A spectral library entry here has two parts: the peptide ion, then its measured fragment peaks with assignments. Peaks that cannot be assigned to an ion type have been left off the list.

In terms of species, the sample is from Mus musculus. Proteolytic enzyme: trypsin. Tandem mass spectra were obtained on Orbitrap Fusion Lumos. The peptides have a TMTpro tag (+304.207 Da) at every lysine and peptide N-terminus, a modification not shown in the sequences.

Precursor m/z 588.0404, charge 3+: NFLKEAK
451.320 100% <y1>
305.214 92% <tag ion>
651.401 69% <y3>
419.258 66% <b1>
522.357 60% <y2>
566.325 53% <b2>
1083.707 41% <y4>
679.409 32% <b3>
1240.751 30% <b5>
656.399 29% <b6²⁺>
556.358 28% <b4²⁺>
672.429 21% <y6²⁺>
538.330 17% <a2>
633.387 12% <y3-H2O>
Match confidence: confident

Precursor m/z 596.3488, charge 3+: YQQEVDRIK
451.318 100% <y1>
720.503 72% <y3>
468.276 54% <b1>
305.213 44% <tag ion>
853.435 40% <b4>
1067.531 29% <b6>
564.397 27% <y2>
724.394 27% <b3>
1223.629 23% <b7>
1319.751 22% <y8>
934.597 20% <y5>
440.281 18% <a1>
818.503 15% <y4-NH3>
703.478 12% <y3-NH3>
917.576 10% <y5-NH3>
952.510 9% <b5>
825.443 8% <a4>
835.534 8% <y4>
587.845 7% <y7-NH3²⁺>
136.075 6% <immonium Y>
1191.702 6% <y7>
Match confidence: confident